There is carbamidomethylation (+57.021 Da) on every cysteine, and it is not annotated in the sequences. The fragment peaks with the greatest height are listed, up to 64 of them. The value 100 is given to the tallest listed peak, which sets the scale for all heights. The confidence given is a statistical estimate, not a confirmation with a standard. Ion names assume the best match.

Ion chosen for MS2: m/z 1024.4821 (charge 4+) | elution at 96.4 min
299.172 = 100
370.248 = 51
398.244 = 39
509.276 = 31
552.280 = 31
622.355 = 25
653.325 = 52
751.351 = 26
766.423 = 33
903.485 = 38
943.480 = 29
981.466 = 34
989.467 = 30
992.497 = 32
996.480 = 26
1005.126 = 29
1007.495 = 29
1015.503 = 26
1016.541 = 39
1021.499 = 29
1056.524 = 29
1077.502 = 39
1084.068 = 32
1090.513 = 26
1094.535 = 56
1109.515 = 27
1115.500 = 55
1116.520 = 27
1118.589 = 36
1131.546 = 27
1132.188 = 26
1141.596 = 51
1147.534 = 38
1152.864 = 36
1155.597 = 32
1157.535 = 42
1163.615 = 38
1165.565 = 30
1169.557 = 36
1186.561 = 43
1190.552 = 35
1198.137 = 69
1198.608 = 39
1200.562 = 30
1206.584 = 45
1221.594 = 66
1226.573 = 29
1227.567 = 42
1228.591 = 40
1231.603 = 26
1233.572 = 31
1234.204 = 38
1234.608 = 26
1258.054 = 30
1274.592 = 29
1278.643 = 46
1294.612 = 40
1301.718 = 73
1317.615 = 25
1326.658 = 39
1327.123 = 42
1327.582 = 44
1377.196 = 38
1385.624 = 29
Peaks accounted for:
299.172 → b3
370.248 → a4
398.244 → b4
509.276 → b5-NH3
552.280 → y6
622.355 → b6-NH3
653.325 → y7
766.423 → y8
903.485 → y9
1016.541 → y10
1152.864 → y32+++
1163.615 → y11
1190.552 → y33+++
1258.054 → y23++
1278.643 → y12
1326.658 → b13-H2O
Candidate: LANVQLLDTDGGFVHSDGAISCHDM(ox)FDFLHLTGGGYAK (90%)
PTMs: oxidation on M25
Elemental formula: C180H268N48O58S2
Calculated monoisotopic mass: 4093.8939 Da
Error: +1.3 ppm
Measured neutral mass: 4093.899 Da
Order not shown by the fragments: L1-N3, L7-H15, S16-F26, G33-K38

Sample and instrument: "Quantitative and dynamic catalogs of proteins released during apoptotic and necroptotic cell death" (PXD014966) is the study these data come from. Taxon: Homo sapiens. The digestion used trypsin. Method used for fragmentation: HCD.